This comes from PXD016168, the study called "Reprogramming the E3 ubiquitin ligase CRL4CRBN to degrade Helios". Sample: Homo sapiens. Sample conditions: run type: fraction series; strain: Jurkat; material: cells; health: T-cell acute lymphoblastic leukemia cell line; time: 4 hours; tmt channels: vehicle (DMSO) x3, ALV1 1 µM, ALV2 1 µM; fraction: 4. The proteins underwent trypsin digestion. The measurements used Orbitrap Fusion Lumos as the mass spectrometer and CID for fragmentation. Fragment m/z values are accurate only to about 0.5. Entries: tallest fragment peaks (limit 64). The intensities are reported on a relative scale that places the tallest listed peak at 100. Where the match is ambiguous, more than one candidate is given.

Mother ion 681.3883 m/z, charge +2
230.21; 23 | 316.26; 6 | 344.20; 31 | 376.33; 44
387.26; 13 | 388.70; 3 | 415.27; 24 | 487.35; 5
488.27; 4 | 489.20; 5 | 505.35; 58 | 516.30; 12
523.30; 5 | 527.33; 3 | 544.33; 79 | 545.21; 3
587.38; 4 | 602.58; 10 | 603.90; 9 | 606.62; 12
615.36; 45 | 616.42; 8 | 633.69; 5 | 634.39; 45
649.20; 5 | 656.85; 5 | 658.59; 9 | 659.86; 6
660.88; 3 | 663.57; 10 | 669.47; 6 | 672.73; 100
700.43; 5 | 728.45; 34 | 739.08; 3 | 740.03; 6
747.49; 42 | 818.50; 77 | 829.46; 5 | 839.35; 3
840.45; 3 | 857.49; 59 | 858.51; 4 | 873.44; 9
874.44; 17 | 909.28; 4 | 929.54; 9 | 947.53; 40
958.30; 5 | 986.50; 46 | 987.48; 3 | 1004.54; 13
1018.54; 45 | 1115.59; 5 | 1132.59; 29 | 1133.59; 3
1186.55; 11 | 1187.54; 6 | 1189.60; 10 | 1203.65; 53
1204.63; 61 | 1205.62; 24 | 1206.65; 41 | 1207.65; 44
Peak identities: [(672.73, "parent-H2O²⁺"), (544.33, "b3"), (818.50, "y5"), (857.49, "b6"), (505.35, "y2"), (986.50, "b7"), (634.39, "y3"), (615.36, "b4"), (1018.54, "y7"), (376.33, "y1"), (747.49, "y4"), (947.53, "y6"), (728.45, "b5"), (344.20, "b1"), (415.27, "b2"), (387.26, "a2"), (516.30, "a3"), (929.54, "y6-H2O"), (316.26, "a1"), (487.35, "y2-H2O"), (700.43, "a5"), (829.46, "a6"), (587.38, "a4"), (858.51, "b6 isotope"), (840.45, "b6-NH3"), (527.33, "b3-NH3"), (987.48, "b7 isotope"), (545.21, "b3 isotope")]
Assignment: (+229.16)-NAEALEEK(+229.16)
Confidence in the match: 0.99
Modifications: a TMT 6/10/11-plex tag on the N-terminus and a TMT 6/10/11-plex tag on K8
Chemical formula: C53[13C]8H102N12[15N]2O20
Precursor error: +1.2 ppm
Intensity explained: 64%
Cleavages seen: 7 of 7
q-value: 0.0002
Source protein: Protein diaphanous homolog 2 (DIAPH2, O60879)
Protein positions: 687-694
Protein's organism: Homo sapiens
Neutral mass: 1360.762 Da
Order not fixed by the main ion series: none